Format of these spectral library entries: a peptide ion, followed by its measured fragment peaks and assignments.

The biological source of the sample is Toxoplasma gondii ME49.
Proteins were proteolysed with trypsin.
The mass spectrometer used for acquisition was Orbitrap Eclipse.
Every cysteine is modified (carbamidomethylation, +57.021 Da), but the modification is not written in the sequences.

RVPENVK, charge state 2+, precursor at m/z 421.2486
80.099	344
84.044	385 "Imm-E-H2O"
84.080	2820 "Imm-K-NH3"
86.096	543
87.055	1443 "Imm-N"
95.696	329
105.179	358
112.087	471 "Imm-R-NH3"
113.059	1722
129.102	3108 "y1-H2O"
130.086	2705 "y1-NH3"
133.072	581
145.072	797
147.113	3320 "y1"
175.119	679
186.122	405
211.155	391
239.152	427 "b2-NH3"
246.181	614 "y2"
256.178	1517 "b2"
336.888	652
341.146	562 "int PEN"
351.530	364
363.202	510
402.869	433
412.739	453 "parent-NH3++"
454.281	609 "a4"
482.272	3499 "b4"
551.287	509
568.321	1171 "a5"
579.292	714 "b5-NH3"
586.317	795 "y5"
596.315	10000 "b5"
597.298	522
667.274	568
667.389	4744 "a6"
695.382	1593 "b6"
713.393	573
Assignment confidence: 0.98

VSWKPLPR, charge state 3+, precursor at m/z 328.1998
84.044	182
84.081	2549 "Imm-K-NH3"
85.039	188
86.096	1753 "Imm-L/I"
102.055	127
103.039	834
103.075	143
110.071	221
112.087	285 "Imm-R-NH3"
115.050	973
115.086	459
116.070	220
120.081	1423
129.102	6187
130.065	347
132.080	1389
136.075	449
140.082	387
157.108	146 "y1-H2O"
158.092	470 "y1-NH3"
159.091	1240 "Imm-W"
159.113	503 "a2"
170.060	901
175.119	1896 "y1"
177.102	147
183.092	154
183.149	573 "int PL-CO"
185.165	168
187.087	1086
187.107	190 "b2"
201.123	145
201.143	163
206.092	161
211.144	418 "int PL"
212.140	440
222.656	217
226.155	161 "int KP"
229.097	138
230.150	205
246.124	2441 "int SW-CO"
254.161	190 "y2-H2O"
255.145	2874 "y2-NH3"
265.128	182
270.160	291
272.171	2061 "y2"
274.118	478 "int SW"
288.203	193
297.191	242 "y5-NH3++"
298.155	788
305.704	188 "y5++"
315.181	147 "int WK"
321.156	260
321.229	269
338.182	173
339.239	276 "int KPL"
368.229	205 "y3-NH3"
379.209	323
385.255	392 "y3"
465.282	285 "y4-NH3"
482.308	10000 "y4"
485.250	230
542.272	1207
593.377	255 "y5-NH3"
610.402	2061 "y5"
Assignment confidence: 0.99

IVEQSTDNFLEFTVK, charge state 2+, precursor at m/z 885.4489
110.071	1236
115.047	1030
120.080	1415 "Imm-F"
129.102	1443 "y1-H2O"
130.086	1198 "y1-NH3"
147.113	2334 "y1"
181.001	1548
181.497	4841
185.165	10000 "a2"
213.160	5234 "b2"
240.097	2129
246.181	1508 "y2"
258.106	1522
297.433	1620
494.300	3818 "y4"
623.342	3018 "y5"
736.427	3875 "y6"
883.497	2214 "y7"
997.537	3110 "y8"
1112.565	4409 "y9"
1213.602	5024 "y10"
1300.647	8232 "y11"
1411.672	2410 "y12-NH3"
1557.751	3291 "y13"
Assignment confidence: 0.99

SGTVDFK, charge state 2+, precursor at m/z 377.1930
70.065	10000
72.081	1547 "Imm-V"
74.060	1046 "Imm-T"
84.044	887
84.080	3828 "Imm-K-NH3"
86.096	8862
110.071	3047
117.065	1591 "a2"
120.081	2605 "Imm-F"
126.055	424
129.102	5874 "y1-H2O"
130.086	1919 "y1-NH3"
136.075	814
141.102	693
143.118	8877
145.060	1515 "b2"
147.113	3604 "y1"
155.117	610
159.076	510
169.097	476
171.112	1954
173.128	955
175.119	1292
181.520	992
183.149	5771
189.087	800
201.123	639
211.144	753
217.082	467
228.096	530 "b3-H2O"
232.140	1315
235.108	523
239.115	618
240.133	672 "int GTV-H2O"
258.144	830 "int GTV"
262.150	880
267.108	1003
275.126	616
276.170	494 "y2-H2O"
285.122	557
294.181	5532 "y2"
299.171	792
316.152	851 "int TVD"
324.671	1248 "y6-H2O++"
355.161	1201
374.692	753
409.208	2106 "y3"
413.214	1857
442.192	428 "b5-H2O"
444.221	1136
474.232	728
502.234	450
508.278	1428 "y4"
515.334	602
519.269	759
550.274	951
572.317	534
586.365	788
602.267	801
609.321	897 "y5"
648.336	628 "y6-H2O"
651.321	759
666.345	967 "y6"
748.372	1542
Assignment confidence: 0.99